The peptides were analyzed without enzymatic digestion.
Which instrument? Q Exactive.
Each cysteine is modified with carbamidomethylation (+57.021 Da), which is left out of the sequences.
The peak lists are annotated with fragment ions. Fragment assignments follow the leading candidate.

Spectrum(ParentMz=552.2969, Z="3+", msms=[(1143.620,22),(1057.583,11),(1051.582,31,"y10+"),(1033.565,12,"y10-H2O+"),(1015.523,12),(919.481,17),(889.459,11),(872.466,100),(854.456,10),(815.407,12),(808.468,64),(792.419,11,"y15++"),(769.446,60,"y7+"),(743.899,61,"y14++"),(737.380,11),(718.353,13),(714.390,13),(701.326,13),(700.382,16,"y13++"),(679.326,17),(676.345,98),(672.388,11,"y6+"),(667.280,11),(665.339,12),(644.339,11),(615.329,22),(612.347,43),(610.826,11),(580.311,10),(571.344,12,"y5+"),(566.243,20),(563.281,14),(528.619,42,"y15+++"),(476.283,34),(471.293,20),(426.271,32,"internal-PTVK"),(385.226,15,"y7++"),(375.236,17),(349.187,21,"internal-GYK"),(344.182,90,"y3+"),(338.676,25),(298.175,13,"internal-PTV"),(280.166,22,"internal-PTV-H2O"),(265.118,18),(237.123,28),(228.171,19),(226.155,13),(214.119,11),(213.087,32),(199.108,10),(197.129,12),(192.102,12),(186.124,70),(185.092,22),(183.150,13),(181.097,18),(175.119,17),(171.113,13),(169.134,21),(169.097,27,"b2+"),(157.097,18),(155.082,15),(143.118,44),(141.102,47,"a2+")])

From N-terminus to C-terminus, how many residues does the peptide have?
Number of residues: 16.

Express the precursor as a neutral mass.
That works out to 1653.869 Da: (m/z − 1.00728) × 3.

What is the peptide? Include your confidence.
APSGYKGPQPTVKPDL [confident]